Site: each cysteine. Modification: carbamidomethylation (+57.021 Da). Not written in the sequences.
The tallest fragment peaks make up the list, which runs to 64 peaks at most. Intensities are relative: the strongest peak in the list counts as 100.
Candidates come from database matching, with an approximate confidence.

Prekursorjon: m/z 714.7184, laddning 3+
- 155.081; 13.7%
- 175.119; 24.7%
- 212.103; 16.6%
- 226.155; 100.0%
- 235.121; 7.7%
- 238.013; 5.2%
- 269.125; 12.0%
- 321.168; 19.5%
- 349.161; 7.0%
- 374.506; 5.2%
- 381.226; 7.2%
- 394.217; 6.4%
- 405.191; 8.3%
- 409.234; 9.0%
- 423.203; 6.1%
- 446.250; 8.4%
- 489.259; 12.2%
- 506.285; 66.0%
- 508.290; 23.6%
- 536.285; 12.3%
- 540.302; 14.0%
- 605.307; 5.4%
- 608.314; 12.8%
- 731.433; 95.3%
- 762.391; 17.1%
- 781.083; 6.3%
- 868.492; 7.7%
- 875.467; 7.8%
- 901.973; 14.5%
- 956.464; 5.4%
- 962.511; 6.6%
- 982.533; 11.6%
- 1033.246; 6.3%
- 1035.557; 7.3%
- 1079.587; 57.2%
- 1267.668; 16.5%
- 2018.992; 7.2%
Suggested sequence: GGPKPGGGPGLSTPGGHPKPPHR
Est. probability: 0.99
Modifications: none
Molecular formula: C94H148N32O26
Precursor error: +4.3 ppm
Explained intensity: 80%
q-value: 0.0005
Protein: Splicing factor, proline- and glutamine-rich (SFPQ, P23246)
Position in protein: 214-236
Specificity: one end was not made by the enzyme
Ions assigned:
175.119,y1 +R
409.234,y3 +PH
506.285,y4 +P
731.433,y6 +PK
868.492,y7 +H
982.533,y9 +GG
1079.587,y10 +P
540.302,y10 2+
1267.668,y12 +ST
901.973,y19 2+
212.103,b3 +GGP
608.314,b8
762.391,b10 +PG
875.467,b11 +L
962.511,b12 +S
489.259,y4-NH3
155.081,internal GP
226.155,internal PK
235.121,internal HP
269.125,internal PGGG
349.161,internal PGGH
423.203,internal PGGGPG

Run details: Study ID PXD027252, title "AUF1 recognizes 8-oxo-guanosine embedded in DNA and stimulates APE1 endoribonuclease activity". Source organism: Homo sapiens. Recorded for this sample: treatment: bait: dsDNA with 8-oxo-riboG. Protease: trypsin. MS/MS on Q Exactive, fragmentation by HCD.